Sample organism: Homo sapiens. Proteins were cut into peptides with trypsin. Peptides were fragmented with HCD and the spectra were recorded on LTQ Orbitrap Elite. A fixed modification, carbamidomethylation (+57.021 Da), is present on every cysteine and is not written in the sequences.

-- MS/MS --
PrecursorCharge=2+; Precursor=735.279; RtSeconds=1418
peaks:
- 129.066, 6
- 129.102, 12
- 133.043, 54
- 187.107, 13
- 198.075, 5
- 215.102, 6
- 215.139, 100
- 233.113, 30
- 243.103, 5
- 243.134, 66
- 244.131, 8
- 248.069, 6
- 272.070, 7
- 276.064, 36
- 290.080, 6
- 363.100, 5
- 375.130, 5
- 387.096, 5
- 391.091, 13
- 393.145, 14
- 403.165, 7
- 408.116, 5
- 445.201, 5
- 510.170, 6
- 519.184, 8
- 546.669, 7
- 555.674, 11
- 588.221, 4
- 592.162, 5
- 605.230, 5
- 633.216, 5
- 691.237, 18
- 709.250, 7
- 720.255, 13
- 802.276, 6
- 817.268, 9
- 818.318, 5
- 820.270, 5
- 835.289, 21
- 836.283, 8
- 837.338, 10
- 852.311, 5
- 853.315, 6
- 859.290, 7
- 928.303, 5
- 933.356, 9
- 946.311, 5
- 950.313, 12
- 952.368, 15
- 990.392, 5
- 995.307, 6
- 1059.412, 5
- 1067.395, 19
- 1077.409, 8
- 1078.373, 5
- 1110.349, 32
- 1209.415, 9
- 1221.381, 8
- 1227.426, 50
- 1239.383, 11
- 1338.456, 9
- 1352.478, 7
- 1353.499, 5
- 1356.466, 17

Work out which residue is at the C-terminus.
Valine, V.

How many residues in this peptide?
Peptide length = 13 residues.

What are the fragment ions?
233.11 (y2+); 393.15 (y3+); 709.25 (y7+); 837.34 (y8+); 952.37 (y9+); 1067.40 (y10+); 1227.43 (y11+); 1356.47 (y12+); 243.13 (b2+); 403.17 (b3+); 633.22 (b5+); 933.36 (b8+); 990.39 (b9+); 1077.41 (b10+); 1352.48 (b12+); 215.10 (y2-H2O+); 375.13 (y3-H2O+); 519.18 (y5-H2O+); 691.24 (y7-H2O+); 1209.42 (y11-H2O+); 1338.46 (y12-H2O+); 1059.41 (b10-H2O+); 215.14 (a2+); 244.13 (DK internal); 248.07 (SC internal); 272.07 (EC-H2O internal); 276.06 (CD internal); 290.08 (EC internal); 363.10 (SCD internal); 391.09 (CDD internal); 133.04 (imm(C(cam)))

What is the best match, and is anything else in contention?
IECDDKGDGSCDV, probability 99%

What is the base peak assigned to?
At m/z 215.139: a2+, corresponding to the first 2 residues (IE), charge 1+, minus CO.

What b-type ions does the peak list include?
b2, b3, b5, b8, b9, b10 and b12.

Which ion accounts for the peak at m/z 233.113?
You are looking at y2+ at m/z 233.113, which corresponds to the last 2 residues (DV), charge 1+.

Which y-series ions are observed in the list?
y2, y3, y7, y8, y9, y10, y11 and y12.